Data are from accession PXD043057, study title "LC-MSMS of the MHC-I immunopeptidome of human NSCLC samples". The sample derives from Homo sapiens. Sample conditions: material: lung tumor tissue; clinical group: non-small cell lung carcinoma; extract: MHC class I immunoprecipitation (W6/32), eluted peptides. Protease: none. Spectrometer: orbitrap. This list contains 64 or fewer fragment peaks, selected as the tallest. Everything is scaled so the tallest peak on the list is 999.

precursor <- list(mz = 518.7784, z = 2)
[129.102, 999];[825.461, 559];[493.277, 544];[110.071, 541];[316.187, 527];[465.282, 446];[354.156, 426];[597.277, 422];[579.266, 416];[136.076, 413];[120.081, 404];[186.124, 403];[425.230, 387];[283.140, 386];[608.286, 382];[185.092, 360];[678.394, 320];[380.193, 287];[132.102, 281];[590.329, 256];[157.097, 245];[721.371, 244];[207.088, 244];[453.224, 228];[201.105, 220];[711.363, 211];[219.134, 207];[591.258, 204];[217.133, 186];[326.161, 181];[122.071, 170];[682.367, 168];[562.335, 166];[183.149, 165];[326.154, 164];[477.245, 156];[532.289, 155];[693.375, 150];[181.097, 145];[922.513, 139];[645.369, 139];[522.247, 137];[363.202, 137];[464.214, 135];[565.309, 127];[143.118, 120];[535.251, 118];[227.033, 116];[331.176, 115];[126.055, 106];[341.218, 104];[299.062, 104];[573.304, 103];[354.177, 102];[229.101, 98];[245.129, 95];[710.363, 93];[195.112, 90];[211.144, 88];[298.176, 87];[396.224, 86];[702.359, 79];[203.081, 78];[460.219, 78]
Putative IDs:
  MPPPANLPSL: 99%
Formula: C47H77N11O13S; Theoretical neutral mass: 1035.5423 Da; Mass error: -0.1 ppm; Cleavages seen: 6 of 9; Residues the ladder does not order: M1-P2, P4-N6
Peak identities:
- y1, 132.102
- y2, 219.134
- y3, 316.187
- b2, 229.101
- b3, 326.154
- b6, 608.286
- b7, 721.371
- y3-H2O, 298.176
- b6-NH3, 591.258
- a2, 201.105
- a7, 693.375